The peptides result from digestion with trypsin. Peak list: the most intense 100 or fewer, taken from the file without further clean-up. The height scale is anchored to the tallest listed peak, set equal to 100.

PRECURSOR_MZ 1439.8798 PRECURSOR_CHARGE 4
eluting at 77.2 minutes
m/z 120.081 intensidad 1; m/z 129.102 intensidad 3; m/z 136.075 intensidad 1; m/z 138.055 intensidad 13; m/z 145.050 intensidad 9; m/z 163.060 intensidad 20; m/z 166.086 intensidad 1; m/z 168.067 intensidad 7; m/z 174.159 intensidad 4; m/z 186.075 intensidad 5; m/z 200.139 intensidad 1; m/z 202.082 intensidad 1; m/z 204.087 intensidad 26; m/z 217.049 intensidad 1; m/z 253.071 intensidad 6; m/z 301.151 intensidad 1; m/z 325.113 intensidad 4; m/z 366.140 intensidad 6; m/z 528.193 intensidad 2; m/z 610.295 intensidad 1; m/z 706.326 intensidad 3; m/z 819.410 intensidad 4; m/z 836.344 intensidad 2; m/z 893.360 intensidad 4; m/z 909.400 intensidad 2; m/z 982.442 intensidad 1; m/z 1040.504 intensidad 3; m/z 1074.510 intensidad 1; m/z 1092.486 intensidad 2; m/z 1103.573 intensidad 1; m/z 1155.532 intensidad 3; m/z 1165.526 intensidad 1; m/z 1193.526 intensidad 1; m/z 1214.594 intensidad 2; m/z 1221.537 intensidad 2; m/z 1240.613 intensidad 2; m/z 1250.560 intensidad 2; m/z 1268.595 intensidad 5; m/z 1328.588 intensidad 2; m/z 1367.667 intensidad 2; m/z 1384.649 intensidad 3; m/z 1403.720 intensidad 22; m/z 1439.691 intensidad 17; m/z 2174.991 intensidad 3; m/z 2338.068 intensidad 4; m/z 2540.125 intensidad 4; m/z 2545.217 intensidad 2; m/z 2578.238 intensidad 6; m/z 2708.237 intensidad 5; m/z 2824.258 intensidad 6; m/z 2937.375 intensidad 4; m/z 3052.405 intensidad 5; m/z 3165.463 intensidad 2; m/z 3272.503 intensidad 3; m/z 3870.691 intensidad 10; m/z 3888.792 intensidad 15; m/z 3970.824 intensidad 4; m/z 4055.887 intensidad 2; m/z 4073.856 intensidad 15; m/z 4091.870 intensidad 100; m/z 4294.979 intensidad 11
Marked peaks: ox HexNAc fragment at 138.055; ox HexNAc-2H2O at 168.067; ox HexNAc-H2O at 186.075; NS internal at 202.082; ox HexNAc at 204.087; ox HexHexNAc at 366.140; ox Hex2HexNAc at 528.193; y5+ at 610.295; b7+ at 706.326; b8+ at 819.410; Y4++++ at 1155.532; b13+ at 1384.649; b20+ at 2174.991; b21+ at 2338.068; b23+ at 2540.125; b26+ at 2824.258; b27+ at 2937.375; b28+ at 3052.405; b29+ at 3165.463; Y0+ at 3888.792; Y1+ at 4091.870; Y2+ at 4294.979
Best hit: GPSQAQHISYSLDGGYTFQHYSDNAVLDIN[+1866.6875]SSNFR with an M+1 precursor (fairly confident, 90%)
Mods: an N-glycan of composition HexNAc6Hex4 on N30
Intensity explained: 57%
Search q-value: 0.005
Precursor neutral mass: 5755.490 Da (M+1 peak)
Residues the ladder does not order: G1-H7, S9-D13, G14-H20, S22-D23, N24-V26, S31-R35